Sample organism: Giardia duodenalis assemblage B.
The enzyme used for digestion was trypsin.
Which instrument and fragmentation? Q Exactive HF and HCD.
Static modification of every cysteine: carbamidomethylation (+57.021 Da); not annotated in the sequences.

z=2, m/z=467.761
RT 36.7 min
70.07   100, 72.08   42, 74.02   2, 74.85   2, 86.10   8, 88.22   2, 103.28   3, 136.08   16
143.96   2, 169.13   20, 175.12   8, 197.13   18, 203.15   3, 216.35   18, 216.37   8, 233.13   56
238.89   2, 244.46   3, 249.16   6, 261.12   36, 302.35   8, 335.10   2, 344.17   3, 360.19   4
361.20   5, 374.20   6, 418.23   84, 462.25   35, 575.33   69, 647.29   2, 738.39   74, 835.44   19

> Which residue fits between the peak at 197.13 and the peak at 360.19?
A residue mass of 163.06, that of tyrosine (Y), matches the observed gap of 163.06.

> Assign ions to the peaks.
70.07 = imm(P), 72.08 = imm(V), 86.10 = imm(L/I), 136.08 = imm(Y), 169.13 = a2, 175.12 = y1, 197.13 = b2, 233.13 = internal PY-CO, 261.12 = internal PY, 344.17 = y2-NH3, 360.19 = b3, 361.20 = y2, 418.23 = y6++, 462.25 = y3, 575.33 = y4, 738.39 = y5, 835.44 = y6

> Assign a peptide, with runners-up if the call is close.
VPYITWR
Assignment confidence: 99%

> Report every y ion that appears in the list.
y1, y2, y3, y4, y5 and y6.

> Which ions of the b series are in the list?
b2 and b3.

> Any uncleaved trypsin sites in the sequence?
None present.